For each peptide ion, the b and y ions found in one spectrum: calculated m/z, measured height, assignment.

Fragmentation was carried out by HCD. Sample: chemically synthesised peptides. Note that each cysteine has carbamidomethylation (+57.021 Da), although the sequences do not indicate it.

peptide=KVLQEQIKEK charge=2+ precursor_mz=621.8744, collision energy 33
147.113	275	y1
228.171	183	b2
276.155	294	y2
404.250	306	y3
508.293	159	y8²⁺
517.334	142	y4
548.822	196	b9²⁺
557.827	84	y9²⁺
645.393	102	y5
726.414	125	b6
774.436	283	y6
839.499	282	b7
902.494	353	y7
967.594	117	b8
1015.578	999	y8
1096.636	100	b9
1114.647	406	y9

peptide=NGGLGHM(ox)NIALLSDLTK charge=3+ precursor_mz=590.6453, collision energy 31
147.113	125	y1
172.072	303	b2
229.093	267	b3
248.160	233	y2
338.697	32	y6²⁺
342.177	57	b4
361.245	194	y3
395.239	28	y7²⁺
399.172	149	b8²⁺
455.714	185	b9²⁺
476.271	149	y4
491.232	85	b10²⁺
536.258	30	b6
547.774	15	b11²⁺
563.304	739	y5
676.388	910	y6
683.293	80	b7
686.369	95	y12²⁺
714.879	146	y13²⁺
771.421	78	y14²⁺
789.472	981	y7
797.336	331	b8
799.932	148	y15²⁺
828.443	190	y16²⁺
860.509	999	y8
910.420	71	b9
973.593	51	y9
981.457	170	b10
1087.636	61	y10
1094.541	51	b11
1234.671	28	y11

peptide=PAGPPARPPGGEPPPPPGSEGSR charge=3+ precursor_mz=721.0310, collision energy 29
169.097	142	b2
175.119	9	y1
226.119	90	b3
319.172	23	y3
323.171	23	b4
324.185	8	b7²⁺
345.164	17	y7²⁺
393.691	90	y8²⁺
442.217	340	y9²⁺
490.743	378	y10²⁺
535.247	20	y5
539.270	999	y11²⁺
542.780	177	b12²⁺
591.307	367	b13²⁺
603.791	8	y12²⁺
639.833	195	b14²⁺
647.362	31	b7
688.359	83	b15²⁺
689.321	121	y7
709.339	8	y15²⁺
736.886	20	b16²⁺
757.865	28	y16²⁺
786.374	268	y8
835.916	10	y17²⁺
871.434	12	y18²⁺
883.427	506	y9
898.489	9	b10
919.961	152	y19²⁺
955.511	33	b11
968.487	143	y20²⁺
980.480	280	y10
996.998	469	y21²⁺
1032.516	187	y22²⁺
1077.532	102	y11
1084.553	723	b12
1181.606	73	b13

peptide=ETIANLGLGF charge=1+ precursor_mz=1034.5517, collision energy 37
166.086	226	y1
223.108	729	y2
231.098	999	b2
336.192	190	y3
344.182	769	b3
393.213	61	y4
415.219	396	b4
506.297	27	y5
529.262	221	b5
642.346	153	b6
699.367	81	b7

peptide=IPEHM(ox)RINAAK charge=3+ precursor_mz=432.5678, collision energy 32
147.113	363	y1
211.144	42	b2
218.150	138	y2
289.187	68	y3
340.187	14	b3
390.695	35	b6²⁺
403.230	61	y4
410.229	68	y7²⁺
478.758	477	y8²⁺
504.258	26	b8²⁺
539.777	43	b9²⁺
543.280	332	y9²⁺
575.295	30	b10²⁺
591.806	999	y10²⁺
672.415	37	y6
780.382	24	b6
819.451	46	y7
956.509	42	y8
1085.552	14	y9

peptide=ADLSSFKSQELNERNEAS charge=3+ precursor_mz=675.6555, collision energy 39
106.050	572	y1
177.087	148	y2
187.071	896	b2
300.155	380	b3
387.187	160	b4
474.219	79	b5
576.274	429	y5
702.839	107	y12²⁺
705.316	308	y6
819.359	979	y7
932.443	595	y8
1061.486	382	y9
1189.544	470	y10
1276.576	999	y11
1404.671	156	y12

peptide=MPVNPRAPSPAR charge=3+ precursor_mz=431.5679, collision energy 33
175.119	98	y1
229.101	6	b2
264.150	7	y5²⁺
328.169	13	b3
343.209	17	y3
348.187	4	b6²⁺
377.720	8	y7²⁺
426.246	152	y8²⁺
430.241	7	y4
475.747	4	b9²⁺
483.267	340	y9²⁺
527.294	40	y5
532.802	428	y10²⁺
581.328	999	y11²⁺
598.331	41	y6

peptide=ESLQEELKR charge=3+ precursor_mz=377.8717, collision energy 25
175.119	225	y1
208.653	152	y3²⁺
217.082	35	b2
273.174	90	y4²⁺
303.214	186	y2
337.695	655	y5²⁺
401.725	999	y6²⁺
416.298	234	y3
458.267	689	y7²⁺
501.783	310	y8²⁺
545.341	204	y4
674.383	319	y5
802.442	90	y6

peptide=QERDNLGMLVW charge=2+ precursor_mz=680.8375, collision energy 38
205.097	494	y1
304.166	175	y2
322.143	15	b5²⁺
378.685	33	b6²⁺
407.196	167	b7²⁺
414.210	19	b3
472.716	22	b8²⁺
529.237	41	b4
643.279	80	b5
756.363	44	b6
813.385	702	b7
944.425	999	b8
1057.510	397	b9
1156.578	85	b10

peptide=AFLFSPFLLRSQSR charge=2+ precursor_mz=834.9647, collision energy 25
175.119	755	y1
219.113	784	b2
332.197	999	b3
477.242	306	y4
479.265	239	b4
552.320	482	y9²⁺
566.297	277	b5
595.836	274	y10²⁺
669.370	183	y11²⁺
725.912	293	y12²⁺
799.446	201	y13²⁺
1103.632	296	y9
1190.664	143	y10
1494.810	407	b13

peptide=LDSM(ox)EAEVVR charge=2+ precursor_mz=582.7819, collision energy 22
175.119	169	y1
229.118	267	b2
274.187	159	y2
316.150	80	b3
373.256	134	y3
425.210	69	y7²⁺
463.186	74	b4
468.726	999	y8²⁺
502.298	187	y4
526.240	134	y9²⁺
573.336	197	y5
592.228	89	b5
663.265	50	b6
702.378	363	y6
792.308	57	b7
849.413	116	y7
891.376	54	b8
936.445	355	y8
990.445	51	b9
1051.472	190	y9